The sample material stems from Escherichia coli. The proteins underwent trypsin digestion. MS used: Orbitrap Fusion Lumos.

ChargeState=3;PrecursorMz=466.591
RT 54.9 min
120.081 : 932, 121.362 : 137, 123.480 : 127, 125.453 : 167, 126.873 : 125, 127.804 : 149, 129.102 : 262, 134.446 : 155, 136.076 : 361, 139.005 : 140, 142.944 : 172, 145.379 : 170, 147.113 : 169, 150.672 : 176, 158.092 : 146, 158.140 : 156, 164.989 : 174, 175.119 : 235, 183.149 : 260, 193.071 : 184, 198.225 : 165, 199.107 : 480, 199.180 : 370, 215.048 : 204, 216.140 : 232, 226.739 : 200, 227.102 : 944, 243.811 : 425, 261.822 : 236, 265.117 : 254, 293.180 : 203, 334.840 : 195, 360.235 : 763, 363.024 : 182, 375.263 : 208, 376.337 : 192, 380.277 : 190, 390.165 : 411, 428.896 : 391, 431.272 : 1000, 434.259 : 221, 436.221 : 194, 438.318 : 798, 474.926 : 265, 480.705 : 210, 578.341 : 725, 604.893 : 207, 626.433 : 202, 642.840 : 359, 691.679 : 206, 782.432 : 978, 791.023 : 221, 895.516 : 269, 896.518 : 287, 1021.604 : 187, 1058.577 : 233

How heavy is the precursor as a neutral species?
1396.751 Da, the result of (m/z minus 1.00728) times 3.

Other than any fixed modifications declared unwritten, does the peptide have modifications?
Nope.

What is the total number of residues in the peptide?
Peptide length = 12 residues.

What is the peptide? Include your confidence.
LPEYLGFFAGKR (99%)

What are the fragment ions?
431.272 → y4
782.432 → y7
120.081 → immonium F
360.235 → y3
578.341 → y5
390.165 → PEY internal
428.896 → y11+++
136.076 → immonium Y
642.840 → y11++
896.518 → y8 iso1
895.516 → y8
183.149 → a2
175.119 → y1
1058.577 → y9
216.140 → y4++
158.092 → y1-NH3